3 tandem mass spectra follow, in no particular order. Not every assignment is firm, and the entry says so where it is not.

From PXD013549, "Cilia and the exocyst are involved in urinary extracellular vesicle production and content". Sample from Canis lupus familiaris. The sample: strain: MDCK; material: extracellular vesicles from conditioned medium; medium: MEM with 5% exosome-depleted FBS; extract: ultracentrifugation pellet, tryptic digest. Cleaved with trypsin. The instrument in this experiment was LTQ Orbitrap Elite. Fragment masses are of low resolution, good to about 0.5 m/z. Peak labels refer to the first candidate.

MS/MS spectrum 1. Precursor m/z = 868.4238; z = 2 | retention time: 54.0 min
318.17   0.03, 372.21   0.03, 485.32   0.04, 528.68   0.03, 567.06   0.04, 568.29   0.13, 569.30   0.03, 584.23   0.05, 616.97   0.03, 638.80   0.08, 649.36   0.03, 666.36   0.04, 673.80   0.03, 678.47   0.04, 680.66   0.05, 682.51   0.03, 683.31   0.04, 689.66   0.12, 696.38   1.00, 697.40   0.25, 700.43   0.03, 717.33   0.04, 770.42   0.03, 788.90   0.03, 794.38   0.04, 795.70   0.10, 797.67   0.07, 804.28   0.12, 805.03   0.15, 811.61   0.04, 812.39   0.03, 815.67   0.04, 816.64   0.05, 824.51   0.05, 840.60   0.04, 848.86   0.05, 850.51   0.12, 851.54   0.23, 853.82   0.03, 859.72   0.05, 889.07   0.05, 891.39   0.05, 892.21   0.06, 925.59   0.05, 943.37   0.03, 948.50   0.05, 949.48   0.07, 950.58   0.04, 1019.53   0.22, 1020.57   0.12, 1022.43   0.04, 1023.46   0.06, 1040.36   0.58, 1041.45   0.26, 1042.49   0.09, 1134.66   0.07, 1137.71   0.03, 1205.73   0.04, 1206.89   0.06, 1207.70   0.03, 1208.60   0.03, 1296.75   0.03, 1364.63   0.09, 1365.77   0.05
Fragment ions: 372.21 y4, 696.38 y7 +PAR, 948.50 y9 +HD, 1019.53 y10 +A, 1134.66 y11 +D, 1205.73 y12 +A, 638.80 y13++ +A, 689.66 y14++ +T, 717.33 b8, 1040.36 b11 +AHD, 1208.60 b13 +PA, 1364.63 b14 +R, 795.70 b17++ +PGA, 678.47 y7-H2O, 794.38 y8-NH3, 584.23 b7-H2O, 770.42 b9-H2O, 1022.43 b11-H2O, 697.40 y7 isotope, 1020.57 y10 isotope, 1041.45 b11 isotope, 1365.77 b14 isotope
Sequence: AATDTAADAHDPARPGAK [0.99]

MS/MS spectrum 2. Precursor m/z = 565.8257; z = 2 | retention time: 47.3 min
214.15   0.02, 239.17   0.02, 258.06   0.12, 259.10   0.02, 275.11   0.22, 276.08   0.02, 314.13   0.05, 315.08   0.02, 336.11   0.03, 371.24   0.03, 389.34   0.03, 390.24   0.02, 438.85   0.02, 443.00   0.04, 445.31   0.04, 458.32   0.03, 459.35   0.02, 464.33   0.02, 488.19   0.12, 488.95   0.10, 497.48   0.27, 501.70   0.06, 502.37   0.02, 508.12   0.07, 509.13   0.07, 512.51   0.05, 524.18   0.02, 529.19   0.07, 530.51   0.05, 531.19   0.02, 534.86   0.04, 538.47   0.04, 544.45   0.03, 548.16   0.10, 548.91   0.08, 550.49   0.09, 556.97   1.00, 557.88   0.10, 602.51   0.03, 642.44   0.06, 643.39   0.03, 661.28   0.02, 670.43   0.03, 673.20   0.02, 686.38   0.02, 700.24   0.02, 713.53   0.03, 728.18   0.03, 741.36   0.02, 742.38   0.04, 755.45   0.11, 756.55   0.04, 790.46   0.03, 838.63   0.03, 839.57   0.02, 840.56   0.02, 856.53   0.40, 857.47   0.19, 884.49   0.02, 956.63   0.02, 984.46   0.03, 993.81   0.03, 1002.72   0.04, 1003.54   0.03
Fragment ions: 371.24 y3 +PVR, 458.32 y4 +S, 642.44 y6 +LA, 755.45 y7 +L, 856.53 y8 +T, 497.48 y9++ +H, 275.11 b2 +HH, 857.47 b8, 956.63 b9 +V, 488.19 y9-H2O++, 258.06 b2-NH3, 742.38 b7-H2O, 556.97 precursor-H2O++, 643.39 y6 isotope, 756.55 y7 isotope
Sequence: HHTLLASPVR [0.99]

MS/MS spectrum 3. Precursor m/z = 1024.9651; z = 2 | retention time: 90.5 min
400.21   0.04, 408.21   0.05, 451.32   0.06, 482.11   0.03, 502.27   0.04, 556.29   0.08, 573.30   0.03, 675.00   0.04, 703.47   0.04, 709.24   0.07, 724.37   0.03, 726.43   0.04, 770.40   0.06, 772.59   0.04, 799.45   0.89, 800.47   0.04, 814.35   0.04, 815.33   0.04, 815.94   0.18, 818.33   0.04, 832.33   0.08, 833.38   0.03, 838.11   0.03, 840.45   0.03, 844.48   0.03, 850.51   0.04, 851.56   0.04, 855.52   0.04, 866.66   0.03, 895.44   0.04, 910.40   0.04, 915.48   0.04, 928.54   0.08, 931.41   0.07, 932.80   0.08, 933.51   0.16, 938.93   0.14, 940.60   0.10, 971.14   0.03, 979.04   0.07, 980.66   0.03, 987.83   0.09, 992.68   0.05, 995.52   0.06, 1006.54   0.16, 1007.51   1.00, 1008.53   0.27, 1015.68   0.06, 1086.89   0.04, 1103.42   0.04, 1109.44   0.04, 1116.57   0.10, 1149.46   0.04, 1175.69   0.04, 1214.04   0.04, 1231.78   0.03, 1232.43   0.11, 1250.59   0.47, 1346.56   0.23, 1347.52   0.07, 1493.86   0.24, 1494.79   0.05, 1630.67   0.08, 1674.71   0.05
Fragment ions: 799.45 y7, 928.54 y8 +E, 1116.57 y10 +TS, 1231.78 y11 +D, 1346.56 y12 +D, 1493.86 y13 +F, 1630.67 y14 +H, 815.94 y14++, 938.93 y16++ +FV, 556.29 b4, 703.47 b5 +F, 818.33 b6 +D, 933.51 b7 +D, 1250.59 b10 +TSE, 1674.71 b14, 910.40 y8-H2O, 915.48 b7-H2O, 1103.42 b9-H2O, 1232.43 b10-H2O, 1006.54 a8, 1494.79 y13 isotope
Sequence: [Carbamidomethyl]-DFVHFDDTSEPPTETVR [0.75] or D[Carbamidomethyl]FVHFDDTSEPPTETVR [0.15]